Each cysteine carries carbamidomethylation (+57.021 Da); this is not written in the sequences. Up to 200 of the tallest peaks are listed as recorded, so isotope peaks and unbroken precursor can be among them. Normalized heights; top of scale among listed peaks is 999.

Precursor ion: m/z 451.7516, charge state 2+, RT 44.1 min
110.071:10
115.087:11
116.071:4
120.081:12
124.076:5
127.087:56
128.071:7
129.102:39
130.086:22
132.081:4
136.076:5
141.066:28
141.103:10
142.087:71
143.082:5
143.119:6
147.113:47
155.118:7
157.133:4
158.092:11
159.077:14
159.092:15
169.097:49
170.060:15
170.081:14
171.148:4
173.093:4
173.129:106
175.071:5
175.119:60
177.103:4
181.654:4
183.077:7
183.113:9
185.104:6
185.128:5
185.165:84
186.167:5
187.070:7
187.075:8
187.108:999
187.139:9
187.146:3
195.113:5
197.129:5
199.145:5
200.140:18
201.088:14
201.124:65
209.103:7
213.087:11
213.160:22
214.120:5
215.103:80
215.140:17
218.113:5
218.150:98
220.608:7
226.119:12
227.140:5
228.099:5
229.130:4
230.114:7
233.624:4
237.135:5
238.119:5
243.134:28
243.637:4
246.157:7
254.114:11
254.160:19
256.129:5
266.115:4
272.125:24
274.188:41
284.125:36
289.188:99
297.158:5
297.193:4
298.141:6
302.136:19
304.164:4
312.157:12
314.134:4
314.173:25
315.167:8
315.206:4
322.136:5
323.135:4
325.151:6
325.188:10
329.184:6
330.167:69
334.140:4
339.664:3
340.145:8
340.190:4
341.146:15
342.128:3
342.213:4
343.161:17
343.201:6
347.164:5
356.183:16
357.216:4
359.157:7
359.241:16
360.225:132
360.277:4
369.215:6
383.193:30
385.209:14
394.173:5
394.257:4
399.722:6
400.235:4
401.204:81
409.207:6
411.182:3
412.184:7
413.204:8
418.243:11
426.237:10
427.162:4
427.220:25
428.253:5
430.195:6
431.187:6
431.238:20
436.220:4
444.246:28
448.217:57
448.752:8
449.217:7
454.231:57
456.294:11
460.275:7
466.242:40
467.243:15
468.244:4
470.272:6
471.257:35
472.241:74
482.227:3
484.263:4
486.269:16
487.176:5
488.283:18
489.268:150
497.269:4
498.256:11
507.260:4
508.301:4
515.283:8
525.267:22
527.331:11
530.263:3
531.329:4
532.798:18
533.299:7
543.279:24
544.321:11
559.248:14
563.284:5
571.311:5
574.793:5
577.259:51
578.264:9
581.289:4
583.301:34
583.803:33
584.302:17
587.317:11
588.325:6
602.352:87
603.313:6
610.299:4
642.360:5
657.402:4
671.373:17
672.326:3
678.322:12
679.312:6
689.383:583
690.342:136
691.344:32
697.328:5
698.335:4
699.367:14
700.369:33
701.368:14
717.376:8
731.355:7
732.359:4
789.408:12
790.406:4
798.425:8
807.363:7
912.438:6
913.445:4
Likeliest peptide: LVIETGDR
Chance of being right: 90%
Formula: C38H67N11O14
Monoisotopic mass: 901.4869 Da
Precursor mass error: +1.9 ppm
Share of listed intensity explained: 10%
Bond coverage: 6 of 7
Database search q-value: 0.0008
Explained peaks: y1 = 175.119; y3 = 347.164; y4 = 448.217; y5 = 577.259; y6 = 690.342; y7 = 789.408; b2 = 213.160; y1-17 = 158.092; y4-17 = 431.187; y5-18 = 559.248; y6-18 = 672.326; a2 = 185.165; a2 isotope = 186.167; y4 isotope = 449.217; y5 isotope = 578.264; y6 isotope = 691.344; y7 isotope = 790.406
Likely co-fragmented peptide: ADPRPDPDELAR [z=3] - b2 = 187.070; y2 = 246.157; b3 = 284.125; y3 = 359.241; y4 = 488.283; y5 = 603.313; y6 = 700.369; y8 = 912.438

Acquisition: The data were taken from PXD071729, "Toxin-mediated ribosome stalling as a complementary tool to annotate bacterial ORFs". The sample derives from Mycobacterium tuberculosis H37Rv. Digestion: trypsin. Data acquired on Orbitrap Eclipse.